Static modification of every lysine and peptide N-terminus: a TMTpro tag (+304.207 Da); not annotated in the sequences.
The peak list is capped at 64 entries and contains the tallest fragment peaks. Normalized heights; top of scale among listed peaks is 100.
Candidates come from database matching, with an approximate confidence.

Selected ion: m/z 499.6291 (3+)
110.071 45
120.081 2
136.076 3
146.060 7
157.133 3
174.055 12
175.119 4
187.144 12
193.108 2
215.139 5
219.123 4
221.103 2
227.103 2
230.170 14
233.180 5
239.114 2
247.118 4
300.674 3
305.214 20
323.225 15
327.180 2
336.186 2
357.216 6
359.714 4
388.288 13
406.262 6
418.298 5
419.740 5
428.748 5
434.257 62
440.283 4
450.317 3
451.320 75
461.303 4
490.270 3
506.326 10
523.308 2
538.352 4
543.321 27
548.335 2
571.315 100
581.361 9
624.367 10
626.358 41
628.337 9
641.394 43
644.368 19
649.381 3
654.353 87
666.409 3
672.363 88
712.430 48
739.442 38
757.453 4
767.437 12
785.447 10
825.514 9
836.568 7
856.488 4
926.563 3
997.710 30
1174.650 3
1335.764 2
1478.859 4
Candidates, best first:
#1 EHTLAW(kyn)K: probable
Calculated mass: 1495.8644 Da | Error: +0.7 ppm | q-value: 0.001 | Protein match: Trifunctional purine biosynthetic protein adenosine-3 (Gart, Q64737) | Protein's organism: Mus musculus | Neutral mass: 1495.865 Da | Residues the ladder does not order: none
Marked peaks:
- 110.071: immonium H
- 187.144: internal TL-CO
- 215.139: internal TL
- 221.103: internal HT-H2O
- 239.114: internal HT
- 305.214: intact tag
- 406.262: a1
- 419.740: b5-H2O 2+
- 428.748: b5 2+
- 434.257: b1
- 451.320: y1
- 523.308: y6-H2O 2+
- 543.321: a2
- 571.315: b2
- 624.367: y2-NH3
- 641.394: y2
- 644.368: a3
- 654.353: b3-H2O
- 672.363: b3
- 712.430: y3
- 757.453: a4
- 767.437: b4-H2O
- 785.447: b4
- 825.514: y4
- 856.488: b5
- 926.563: y5

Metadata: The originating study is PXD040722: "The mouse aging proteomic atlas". The specimen is from Mus musculus. Recorded for this sample: strain: C57BL/6J; genotype: wild type; mixed in run: ages 6, 15, 24 and 30 months. The peptides result from digestion with trypsin. The instrument in this experiment was Orbitrap Fusion Lumos.